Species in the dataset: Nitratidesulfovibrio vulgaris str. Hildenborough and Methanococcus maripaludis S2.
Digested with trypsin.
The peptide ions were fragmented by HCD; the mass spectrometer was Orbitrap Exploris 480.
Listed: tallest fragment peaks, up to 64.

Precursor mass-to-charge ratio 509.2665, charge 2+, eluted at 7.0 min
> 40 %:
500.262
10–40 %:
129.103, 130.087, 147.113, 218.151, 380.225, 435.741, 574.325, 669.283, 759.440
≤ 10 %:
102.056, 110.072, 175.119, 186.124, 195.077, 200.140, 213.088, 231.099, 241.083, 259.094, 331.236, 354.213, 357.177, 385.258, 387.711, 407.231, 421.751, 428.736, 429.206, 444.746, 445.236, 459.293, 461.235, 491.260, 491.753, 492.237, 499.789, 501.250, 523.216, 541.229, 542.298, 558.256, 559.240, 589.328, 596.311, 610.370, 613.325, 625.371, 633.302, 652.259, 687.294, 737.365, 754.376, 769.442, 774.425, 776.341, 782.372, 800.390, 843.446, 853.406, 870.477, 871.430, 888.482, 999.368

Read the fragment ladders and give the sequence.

Given a precursor m/z of 509.2665 and a charge of 2+, the neutral mass equals 1016.518 Da.

We read the y series from the C-terminus, starting from water plus a proton (19.018):
y1 147.113: +128.095 = K
y2 218.151: +71.038 = A
y3 331.236: +113.085 = L/I
y4 459.293: +128.057 = Q
y5 574.325: +115.032 = D
y7 759.440: +185.115 = a gap that could be G + K
y8 888.482: +129.042 = E
Remaining mass between the last y ion and MH+: 129.04 = E

The b series goes from the N-terminus, and its starting value is a proton (1.007):
b2 259.094: +258.087 = possibly E + E
b? 559.240: +300.146 = a stretch of undetermined residues
b? 687.294: +128.054 = Q
b? 800.390: +113.096 = L/I
b? 871.430: +71.040 = A
End of the b ladder to MH+ - H2O: 128.09 = K

So far the sequence reads EE[185.115]DQLAK, with masses in place of the unread parts. Each L may be isoleucine.

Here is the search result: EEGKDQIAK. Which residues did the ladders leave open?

185.115: GK, 185.116 by calculation
Its calculated mass is 1016.514 Da, and the precursor gives 1016.518.

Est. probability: 99%
Marked peaks:
- 102.056: a(1)
- 129.103: y(1)-H2O
- 130.087: y(1)-NH3
- 147.113: y(1)
- 186.124: int(GK)
- 200.140: y(2)-H2O
- 218.151: y(2)
- 231.099: a(2)
- 241.083: b(2)-H2O
- 259.094: b(2)
- 331.236: y(3)
- 357.177: int(DQI)
- 380.225: y(7) 2+
- 435.741: y(8)-H2O 2+
- 444.746: y(8) 2+
- 459.293: y(4)
- 500.262: precursor-H2O 2+
- 541.229: b(5)-H2O
- 559.240: b(5)
- 574.325: y(5)
- 669.283: b(6)-H2O
- 687.294: b(6)
- 759.440: y(7)
- 782.372: b(7)-H2O
- 800.390: b(7)
- 853.406: b(8)-H2O
- 870.477: y(8)-H2O
- 871.430: b(8)
- 888.482: y(8)